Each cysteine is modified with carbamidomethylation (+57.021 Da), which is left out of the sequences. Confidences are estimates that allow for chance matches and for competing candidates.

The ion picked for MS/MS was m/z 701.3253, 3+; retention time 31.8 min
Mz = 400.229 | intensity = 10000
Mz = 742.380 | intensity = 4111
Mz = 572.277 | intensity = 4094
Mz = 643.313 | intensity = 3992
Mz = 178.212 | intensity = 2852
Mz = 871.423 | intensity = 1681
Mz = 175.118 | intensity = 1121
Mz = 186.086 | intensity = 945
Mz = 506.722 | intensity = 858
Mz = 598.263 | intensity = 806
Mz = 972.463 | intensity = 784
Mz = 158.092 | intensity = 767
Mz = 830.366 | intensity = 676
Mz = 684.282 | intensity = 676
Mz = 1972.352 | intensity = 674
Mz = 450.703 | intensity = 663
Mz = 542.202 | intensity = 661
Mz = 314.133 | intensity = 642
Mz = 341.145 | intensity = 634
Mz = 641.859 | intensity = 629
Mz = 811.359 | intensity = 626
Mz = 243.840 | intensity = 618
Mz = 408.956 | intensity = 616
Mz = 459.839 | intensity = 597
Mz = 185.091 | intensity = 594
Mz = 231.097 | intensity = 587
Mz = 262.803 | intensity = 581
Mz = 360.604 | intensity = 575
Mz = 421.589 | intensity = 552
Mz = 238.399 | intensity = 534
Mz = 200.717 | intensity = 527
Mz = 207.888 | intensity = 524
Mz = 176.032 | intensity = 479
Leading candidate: NATADGADIAETTEVAGDPQR (0.90)
Precursor mass error: -0.9 ppm
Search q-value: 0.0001
Protein's organism: Mycolicibacterium smegmatis
Peak labels:
* 158.092 = a2
* 175.118 = y1
* 186.086 = b2
* 231.097 = internal ET
* 341.145 = b4-17
* 400.229 = y3
* 572.277 = y5
* 643.313 = y6
* 742.380 = y7
* 811.359 = b9-18
* 871.423 = y8
* 972.463 = y9

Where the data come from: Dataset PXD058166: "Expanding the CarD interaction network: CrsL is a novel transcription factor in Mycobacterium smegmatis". The analysed material came from Mycolicibacterium smegmatis. Recorded for this sample: material: cells; genotype: ApeB-FLAG; treatment: anhydrotetracycline induction; dose: 10 ng/mL anhydrotetracycline; time: stationary phase (24 h); medium: Middlebrook 7H9 with 0.2% glycerol and 0.05% Tween 80; extract: anti-FLAG immunoprecipitation eluate. Protease used: trypsin. Mass spectrometer Orbitrap Fusion Lumos, fragmentation HCD.